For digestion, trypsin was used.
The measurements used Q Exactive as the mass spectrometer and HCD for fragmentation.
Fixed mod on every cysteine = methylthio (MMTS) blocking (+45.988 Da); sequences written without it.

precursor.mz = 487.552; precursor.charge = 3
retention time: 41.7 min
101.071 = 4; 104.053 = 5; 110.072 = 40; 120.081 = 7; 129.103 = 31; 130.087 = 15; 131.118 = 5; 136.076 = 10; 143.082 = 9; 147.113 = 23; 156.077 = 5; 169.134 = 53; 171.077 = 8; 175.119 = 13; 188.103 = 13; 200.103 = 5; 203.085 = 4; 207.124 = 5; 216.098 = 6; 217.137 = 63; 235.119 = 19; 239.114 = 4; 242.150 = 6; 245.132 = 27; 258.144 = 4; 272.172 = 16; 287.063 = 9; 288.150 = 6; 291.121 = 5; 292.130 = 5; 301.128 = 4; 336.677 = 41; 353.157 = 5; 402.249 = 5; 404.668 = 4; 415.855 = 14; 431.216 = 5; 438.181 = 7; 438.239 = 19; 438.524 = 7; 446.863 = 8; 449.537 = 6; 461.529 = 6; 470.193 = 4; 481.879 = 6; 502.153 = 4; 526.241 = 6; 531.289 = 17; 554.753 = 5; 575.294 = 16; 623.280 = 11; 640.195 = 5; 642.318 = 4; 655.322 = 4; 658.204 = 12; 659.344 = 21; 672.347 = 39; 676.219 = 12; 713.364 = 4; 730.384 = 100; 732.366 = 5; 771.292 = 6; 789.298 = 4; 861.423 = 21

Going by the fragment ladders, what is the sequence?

The precursor's neutral mass is 1459.634 Da, given m/z 487.552 and charge 3+.

y series, reading in from the C-terminus, initial value water plus a proton (19.018):
y1 147.113: +128.095 = K
y3 438.239: +291.126 = a gap, perhaps Q + Y
y4 575.294: +137.055 = H
y5 672.347: +97.053 = P
MH+ minus the last y ion: 788.29 = an unread stretch

b-ion series, N-terminus onward, starting at 1.007 (a proton):
b2 216.098: +215.091 = a gap, perhaps N + T, or Q + S
b3 353.157: +137.059 = H
b4 502.153: +148.996 = C(+45.99)
b6 676.219: +174.066 = a gap consistent with S + S
b7 789.298: +113.079 = L/I

Combined: [gap 215.091]HC[gap 174.066]LPH[gap 291.126]K. These steps give only the mass of each gap. L stands for leucine or isoleucine, which have the same mass.

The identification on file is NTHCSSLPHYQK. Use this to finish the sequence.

215.091 Da is NT, whose residues add up to 215.091.
174.066 Da is SS, whose residues add up to 174.064.
291.126 Da is YQ, whose residues add up to 291.122.
Calculated mass 1459.634 Da; observed 1459.634 Da.

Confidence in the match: 99%
Peak annotations:
ion	m/z
imm Q	101.071
imm H	110.072
y1-18	129.103
y1-17	130.087
imm Y	136.076
y1	147.113
a2	188.103
b2	216.098
y2-17	258.144
y4^2+	288.150
y5^2+	336.677
b3	353.157
y10^3+	415.855
y3	438.239
y11^3+	449.537
precursor-17^3+	481.879
b4	502.153
PHYQ internal	526.241
y9^2+	554.753
y4	575.294
y10^2+	623.280
y5-17	655.322
b6-18	658.204
y5	672.347
b6	676.219
b7-18	771.292
b7	789.298
Probable second peptide in the scan: LMAQEQVR/2 at m/z 487.76, with y1 175.119, b2 245.132, y3 402.249, y4 531.289, y5 659.344, y6 730.384, y7 861.423